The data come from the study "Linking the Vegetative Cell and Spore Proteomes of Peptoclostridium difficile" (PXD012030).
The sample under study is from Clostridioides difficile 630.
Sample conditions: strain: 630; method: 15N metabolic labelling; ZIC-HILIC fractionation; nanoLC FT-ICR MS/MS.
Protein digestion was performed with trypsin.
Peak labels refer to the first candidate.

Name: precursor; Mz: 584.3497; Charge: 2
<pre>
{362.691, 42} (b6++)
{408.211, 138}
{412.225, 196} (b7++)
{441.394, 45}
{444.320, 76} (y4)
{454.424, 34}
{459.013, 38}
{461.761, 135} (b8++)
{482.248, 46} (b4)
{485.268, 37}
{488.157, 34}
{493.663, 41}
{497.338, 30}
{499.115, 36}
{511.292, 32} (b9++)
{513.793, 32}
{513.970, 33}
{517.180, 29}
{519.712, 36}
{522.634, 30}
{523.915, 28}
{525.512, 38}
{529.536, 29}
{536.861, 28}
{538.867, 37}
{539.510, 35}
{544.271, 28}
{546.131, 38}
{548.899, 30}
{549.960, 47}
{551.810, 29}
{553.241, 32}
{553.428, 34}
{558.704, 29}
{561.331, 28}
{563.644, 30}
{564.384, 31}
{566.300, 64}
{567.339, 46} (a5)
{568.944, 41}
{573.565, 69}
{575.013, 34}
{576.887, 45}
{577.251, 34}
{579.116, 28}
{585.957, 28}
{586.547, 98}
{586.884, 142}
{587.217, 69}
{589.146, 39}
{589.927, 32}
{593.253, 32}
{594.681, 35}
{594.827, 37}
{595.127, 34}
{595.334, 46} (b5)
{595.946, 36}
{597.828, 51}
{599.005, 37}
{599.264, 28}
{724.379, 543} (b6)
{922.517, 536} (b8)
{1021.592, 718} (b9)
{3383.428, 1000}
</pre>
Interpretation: RTSHIEVVVK
How sure: 99%
Chemical formula: C51H90N16O15 | Monoisotopic mass: 1166.6772 Da | Share of listed intensity explained: 43% | Bond coverage: 6 of 9 | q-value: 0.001 | Taxon: Clostridioides difficile | Residues whose order the peaks leave open: R1-H4